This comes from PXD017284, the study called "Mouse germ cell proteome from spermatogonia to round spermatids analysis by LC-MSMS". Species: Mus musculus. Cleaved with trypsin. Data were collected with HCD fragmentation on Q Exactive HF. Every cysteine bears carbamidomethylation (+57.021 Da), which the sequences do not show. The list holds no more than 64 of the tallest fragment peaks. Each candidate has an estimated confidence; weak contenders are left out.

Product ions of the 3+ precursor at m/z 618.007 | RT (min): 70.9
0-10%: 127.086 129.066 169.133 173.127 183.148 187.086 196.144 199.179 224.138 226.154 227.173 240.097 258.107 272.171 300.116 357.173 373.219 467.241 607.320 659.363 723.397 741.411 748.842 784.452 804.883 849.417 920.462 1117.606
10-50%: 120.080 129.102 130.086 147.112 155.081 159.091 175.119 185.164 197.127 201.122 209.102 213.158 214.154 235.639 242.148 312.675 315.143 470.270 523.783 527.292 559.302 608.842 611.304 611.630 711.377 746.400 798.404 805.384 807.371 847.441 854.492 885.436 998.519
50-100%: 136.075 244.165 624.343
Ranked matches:
- LVEQLTGLISSSPGPPTR (99%)
PTMs: none
Elemental formula: C81H138N22O27
Theoretical neutral mass: 1851.0102 Da
Matched intensity: 35%
Backbone bonds with an ion: 11 of 17
Species: Mus musculus
Order taken from the database: L1-V2, E3-G7, P16-T17
Annotated peaks:
- 175.119: y1
- 185.164: a2
- 213.158: b2
- 235.639: y4++
- 312.675: y6++
- 357.173: internal VEQ
- 373.219: y3
- 527.292: y5
- 607.320: y6-NH3
- 624.343: y6
- 711.377: y7
- 723.397: b7-H2O
- 741.411: b7
- 798.404: y8
- 854.492: b8
- 885.436: y9
- 998.519: y10